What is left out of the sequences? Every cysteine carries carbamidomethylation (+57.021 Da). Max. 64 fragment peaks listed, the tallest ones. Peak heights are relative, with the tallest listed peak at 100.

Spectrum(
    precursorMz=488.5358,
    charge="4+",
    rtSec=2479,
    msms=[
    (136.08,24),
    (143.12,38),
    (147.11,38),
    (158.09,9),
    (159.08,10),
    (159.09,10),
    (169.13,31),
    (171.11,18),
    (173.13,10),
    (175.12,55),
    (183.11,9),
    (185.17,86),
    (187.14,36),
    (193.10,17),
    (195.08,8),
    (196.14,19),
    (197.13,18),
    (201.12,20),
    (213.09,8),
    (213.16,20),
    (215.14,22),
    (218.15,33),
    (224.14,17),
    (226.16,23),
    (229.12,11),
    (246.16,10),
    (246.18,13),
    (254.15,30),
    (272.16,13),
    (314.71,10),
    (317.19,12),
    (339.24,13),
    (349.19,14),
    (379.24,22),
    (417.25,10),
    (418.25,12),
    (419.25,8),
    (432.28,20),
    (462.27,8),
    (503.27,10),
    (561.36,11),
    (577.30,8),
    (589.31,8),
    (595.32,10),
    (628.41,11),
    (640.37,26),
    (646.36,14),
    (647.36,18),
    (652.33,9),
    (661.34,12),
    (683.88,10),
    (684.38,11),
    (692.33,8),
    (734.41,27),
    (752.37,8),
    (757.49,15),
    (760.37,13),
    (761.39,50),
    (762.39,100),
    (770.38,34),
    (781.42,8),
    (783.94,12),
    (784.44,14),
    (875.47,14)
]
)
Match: LGTLVTSPNFRHPVTLAK
Match probability: 99%
Molecular formula: C89H147N25O24
Calculated monoisotopic mass: 1950.1051 Da
Precursor error: +4.6 ppm
Cleavages seen: 10 of 17
From protein: LLM class flavin-dependent oxidoreductase (OGH68_18330, A0ABY6IBB3)
Protein positions: 67-84
Organism: Streptomyces peucetius
Residues whose order the peaks leave open: L1-G2, P8-H12, P13-V14, T15-L16
Labelled peaks:
m/z 143.12: a(2)
m/z 147.11: y(1)
m/z 218.15: y(2)
m/z 254.15: b(3)-H2O
m/z 734.41: y(13)++
m/z 640.37: y(11)++
m/z 201.12: y(2)-NH3
m/z 432.28: y(4)
m/z 171.11: b(2)
m/z 784.44: y(14)++ M+1
m/z 272.16: b(3)
m/z 783.94: y(14)++
m/z 684.38: y(12)++ M+1
m/z 683.88: y(12)++
m/z 314.71: y(6)++
m/z 652.33: PNFRH internal

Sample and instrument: Sample origin: Streptomyces peucetius subsp. caesius. Protease for the digest: trypsin. Mass spectrometer Q Exactive HF, fragmentation HCD.